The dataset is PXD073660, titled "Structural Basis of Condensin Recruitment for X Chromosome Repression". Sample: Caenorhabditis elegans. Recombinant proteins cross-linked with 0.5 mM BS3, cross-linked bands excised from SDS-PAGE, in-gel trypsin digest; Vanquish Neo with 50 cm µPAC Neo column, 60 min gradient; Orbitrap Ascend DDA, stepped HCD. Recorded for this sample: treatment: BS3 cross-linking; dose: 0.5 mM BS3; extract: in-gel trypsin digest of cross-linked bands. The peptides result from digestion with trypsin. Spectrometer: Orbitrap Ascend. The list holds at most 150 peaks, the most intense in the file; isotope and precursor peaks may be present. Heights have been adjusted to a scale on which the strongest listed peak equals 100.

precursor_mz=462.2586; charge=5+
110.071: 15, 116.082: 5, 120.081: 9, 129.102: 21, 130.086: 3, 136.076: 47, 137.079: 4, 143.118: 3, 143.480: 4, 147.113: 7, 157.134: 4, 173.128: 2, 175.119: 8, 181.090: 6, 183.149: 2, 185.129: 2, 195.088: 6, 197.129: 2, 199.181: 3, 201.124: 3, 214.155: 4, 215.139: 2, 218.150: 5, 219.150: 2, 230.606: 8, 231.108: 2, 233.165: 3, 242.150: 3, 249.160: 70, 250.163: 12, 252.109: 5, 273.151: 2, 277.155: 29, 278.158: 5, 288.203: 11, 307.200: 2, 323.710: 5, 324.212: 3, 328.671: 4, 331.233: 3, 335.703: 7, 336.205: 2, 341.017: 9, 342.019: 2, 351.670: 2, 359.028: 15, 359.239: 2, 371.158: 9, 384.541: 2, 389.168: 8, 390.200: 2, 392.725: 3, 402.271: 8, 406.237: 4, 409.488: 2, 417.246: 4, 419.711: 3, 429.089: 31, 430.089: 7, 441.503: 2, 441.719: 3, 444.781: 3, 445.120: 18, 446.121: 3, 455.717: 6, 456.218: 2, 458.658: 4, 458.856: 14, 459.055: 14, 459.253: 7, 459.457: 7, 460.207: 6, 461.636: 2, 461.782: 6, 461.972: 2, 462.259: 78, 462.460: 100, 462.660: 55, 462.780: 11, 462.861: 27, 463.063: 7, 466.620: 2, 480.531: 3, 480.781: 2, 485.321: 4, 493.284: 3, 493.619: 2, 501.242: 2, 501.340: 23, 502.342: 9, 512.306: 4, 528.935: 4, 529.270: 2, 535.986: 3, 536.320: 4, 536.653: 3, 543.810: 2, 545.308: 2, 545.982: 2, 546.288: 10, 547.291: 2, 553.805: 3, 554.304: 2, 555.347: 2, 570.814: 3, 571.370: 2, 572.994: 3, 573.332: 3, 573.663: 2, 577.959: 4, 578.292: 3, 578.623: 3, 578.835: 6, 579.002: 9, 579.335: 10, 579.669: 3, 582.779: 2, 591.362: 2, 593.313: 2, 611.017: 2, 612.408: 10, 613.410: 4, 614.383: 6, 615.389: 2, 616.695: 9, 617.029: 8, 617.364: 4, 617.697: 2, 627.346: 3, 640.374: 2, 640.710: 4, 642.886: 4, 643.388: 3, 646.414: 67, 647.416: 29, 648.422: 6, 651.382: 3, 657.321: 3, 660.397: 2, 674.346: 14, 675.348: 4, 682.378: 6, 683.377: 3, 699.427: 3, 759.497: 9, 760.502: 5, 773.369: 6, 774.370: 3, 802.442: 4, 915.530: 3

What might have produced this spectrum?
HNHALEAHLKLQLKQEEIR
Confidence: near certain, 99%

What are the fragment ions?
Imm-H: 110.071
y1: 175.119
b3++: 195.088
b4++: 230.606
b4++ isotope: 231.108
b2: 252.109
y2: 288.203
y5-H2O++: 328.671
b6++: 351.670
b3-H2O: 371.158
b10+++: 384.541
b3: 389.168
y3: 417.246
b8++: 455.717
b8++ isotope: 456.218
prec-H2O^5: 458.658
prec-NH3^5: 458.856
prec-NH3^5 isotope: 459.055
prec-NH3^5 2nd isotope: 459.253
prec-NH3^5 3rd isotope: 459.457
b4: 460.207
prec^5: 462.259
prec^5 isotope: 462.460
prec^5 2nd isotope: 462.660
prec^5 3rd isotope: 462.861
y11+++: 466.620
y12+++: 512.306
y13+++: 535.986
y13+++ isotope: 536.320
y13+++ 2nd isotope: 536.653
y4: 546.288
y4 isotope: 547.291
y9++: 578.835
y14+++: 579.002
y14+++ isotope: 579.335
y14+++ 2nd isotope: 579.669
y15+++: 616.695
y15+++ isotope: 617.029
y15+++ 2nd isotope: 617.364
y15+++ 3rd isotope: 617.697
y16+++: 640.374
y16+++ isotope: 640.710
y10++: 642.886
y10++ isotope: 643.388
y5-NH3: 657.321
y5: 674.346
y5 isotope: 675.348
y11++: 699.427
b7: 773.369
b7 isotope: 774.370
y6: 802.442
y7: 915.530

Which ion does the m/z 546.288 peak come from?
m/z 546.288 corresponds to y4, i.e. the last 4 residues (EEIR), charge 1+.

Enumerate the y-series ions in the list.
y1, y2, y3, y4, y5, y6, y7, y9, y10, y11, y12, y13, y14, y15 and y16.